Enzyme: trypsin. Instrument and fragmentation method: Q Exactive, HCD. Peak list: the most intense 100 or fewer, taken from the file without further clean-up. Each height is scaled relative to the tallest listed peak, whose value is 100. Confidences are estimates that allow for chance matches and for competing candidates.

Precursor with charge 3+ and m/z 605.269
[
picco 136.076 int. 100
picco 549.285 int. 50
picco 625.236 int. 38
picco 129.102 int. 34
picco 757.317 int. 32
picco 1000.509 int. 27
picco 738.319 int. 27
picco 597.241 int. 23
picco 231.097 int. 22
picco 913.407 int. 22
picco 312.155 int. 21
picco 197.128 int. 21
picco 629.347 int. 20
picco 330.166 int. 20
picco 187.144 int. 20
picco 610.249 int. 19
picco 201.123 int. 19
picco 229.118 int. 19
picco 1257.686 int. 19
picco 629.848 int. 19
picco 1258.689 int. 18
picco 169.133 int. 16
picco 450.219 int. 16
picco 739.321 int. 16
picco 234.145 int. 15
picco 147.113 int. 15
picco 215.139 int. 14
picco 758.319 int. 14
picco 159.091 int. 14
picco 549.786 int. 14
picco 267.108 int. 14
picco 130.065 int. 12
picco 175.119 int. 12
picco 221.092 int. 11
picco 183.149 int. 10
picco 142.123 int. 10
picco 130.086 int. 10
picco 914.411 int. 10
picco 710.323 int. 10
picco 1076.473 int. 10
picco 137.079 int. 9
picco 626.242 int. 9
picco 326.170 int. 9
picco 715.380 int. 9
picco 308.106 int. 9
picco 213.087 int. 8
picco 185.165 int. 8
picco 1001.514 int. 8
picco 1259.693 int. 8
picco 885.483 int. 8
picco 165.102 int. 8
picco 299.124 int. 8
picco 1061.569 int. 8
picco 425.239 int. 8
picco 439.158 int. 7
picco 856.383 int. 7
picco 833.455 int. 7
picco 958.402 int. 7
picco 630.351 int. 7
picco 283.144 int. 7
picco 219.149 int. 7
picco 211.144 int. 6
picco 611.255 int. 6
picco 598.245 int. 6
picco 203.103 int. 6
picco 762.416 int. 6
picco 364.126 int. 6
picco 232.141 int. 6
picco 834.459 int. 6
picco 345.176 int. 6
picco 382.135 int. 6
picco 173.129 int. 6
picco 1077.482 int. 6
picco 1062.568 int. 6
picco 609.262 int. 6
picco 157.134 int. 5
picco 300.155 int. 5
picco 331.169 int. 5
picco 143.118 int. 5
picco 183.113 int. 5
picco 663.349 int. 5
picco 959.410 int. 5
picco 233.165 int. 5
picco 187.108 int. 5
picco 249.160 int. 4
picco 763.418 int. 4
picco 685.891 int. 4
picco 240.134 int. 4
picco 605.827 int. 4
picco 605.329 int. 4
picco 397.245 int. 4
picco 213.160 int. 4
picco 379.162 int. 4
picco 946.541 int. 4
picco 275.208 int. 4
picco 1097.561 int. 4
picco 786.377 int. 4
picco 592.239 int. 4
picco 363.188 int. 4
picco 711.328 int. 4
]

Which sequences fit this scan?
HEDGWIYGVFC[Carbamidomethyl]SESK [high, 99%]

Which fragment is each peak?
* 129.102 = y1-H2O
* 130.086 = y1-NH3
* 136.076 = imm. Y
* 137.079 = imm. Y isotope
* 147.113 = y1
* 159.091 = imm. W
* 234.145 = y2
* 267.108 = b2
* 345.176 = y3-H2O
* 363.188 = y3
* 364.126 = b3-H2O
* 379.162 = y6^2+
* 382.135 = b3
* 439.158 = b4
* 450.219 = y4
* 592.239 = y5-H2O
* 597.241 = a5
* 598.245 = a5 isotope
* 610.249 = y5
* 611.255 = y5 isotope
* 625.236 = b5
* 626.242 = b5 isotope
* 710.323 = a6
* 711.328 = a6 isotope
* 738.319 = b6
* 739.321 = b6 isotope
* 757.317 = y6
* 758.319 = y6 isotope
* 856.383 = y7
* 913.407 = y8
* 914.411 = y8 isotope
* 958.402 = b8
* 959.410 = b8 isotope
* 1076.473 = y9
* 1077.482 = y9 isotope

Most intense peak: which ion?
Ion imm. Y is the peak at m/z 136.076: the immonium ion of tyrosine.